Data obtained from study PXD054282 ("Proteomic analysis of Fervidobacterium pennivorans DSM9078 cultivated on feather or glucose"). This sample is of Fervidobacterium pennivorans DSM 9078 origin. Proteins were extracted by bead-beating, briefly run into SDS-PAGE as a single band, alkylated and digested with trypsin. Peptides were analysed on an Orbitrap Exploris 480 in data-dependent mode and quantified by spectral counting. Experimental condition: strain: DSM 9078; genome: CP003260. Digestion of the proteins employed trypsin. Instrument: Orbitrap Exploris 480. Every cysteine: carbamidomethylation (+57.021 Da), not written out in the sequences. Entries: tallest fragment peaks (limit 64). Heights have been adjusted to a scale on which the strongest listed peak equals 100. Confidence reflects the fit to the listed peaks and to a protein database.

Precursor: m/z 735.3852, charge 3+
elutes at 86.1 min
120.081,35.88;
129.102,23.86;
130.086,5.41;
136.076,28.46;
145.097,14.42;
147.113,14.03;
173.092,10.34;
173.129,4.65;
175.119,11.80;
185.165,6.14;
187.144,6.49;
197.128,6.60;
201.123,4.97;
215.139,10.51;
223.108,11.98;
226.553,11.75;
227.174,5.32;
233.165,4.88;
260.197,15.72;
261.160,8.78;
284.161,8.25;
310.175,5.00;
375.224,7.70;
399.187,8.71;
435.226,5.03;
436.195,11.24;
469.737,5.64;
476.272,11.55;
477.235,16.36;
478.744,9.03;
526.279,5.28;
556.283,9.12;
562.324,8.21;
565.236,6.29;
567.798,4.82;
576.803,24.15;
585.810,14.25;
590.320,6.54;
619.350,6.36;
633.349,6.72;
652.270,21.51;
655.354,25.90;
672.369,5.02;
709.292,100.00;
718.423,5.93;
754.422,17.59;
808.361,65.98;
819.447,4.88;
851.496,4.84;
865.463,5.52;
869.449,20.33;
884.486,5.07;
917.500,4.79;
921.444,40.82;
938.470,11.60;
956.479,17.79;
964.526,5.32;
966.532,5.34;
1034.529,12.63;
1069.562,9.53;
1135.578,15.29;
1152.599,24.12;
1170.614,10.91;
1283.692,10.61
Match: GGRDVAVVDSLTLLVGSETCR [99%]
Theoretical neutral mass: 2203.1267 Da; Matched intensity: 63%; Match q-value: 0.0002; Protein: Flagellar protein FliL (Ferpe_0037, H9U9K6); Residues: 81-101; Measured neutral mass: 2203.134 Da; Order taken from the database: G1-A6, T19-C20
Peak identities:
173.129	int SL-CO
175.119	y1
187.144	int LT-CO
197.128	int LT-H2O
201.123	int SL
215.139	int LT
227.174	int LL
435.226	b9++
436.195	y3
469.737	b10-H2O++
478.744	b10++
526.279	b11-H2O++
556.283	b6
565.236	y4
576.803	b12-H2O++
585.810	b12++
633.349	b13-H2O++
652.270	y5
655.354	b7
709.292	y6
754.422	b8
808.361	y7
869.449	b9
921.444	y8
938.470	b10-H2O
956.479	b10
1034.529	y9
1069.562	b11
1135.578	y10
1152.599	b12-H2O
1170.614	b12
1283.692	b13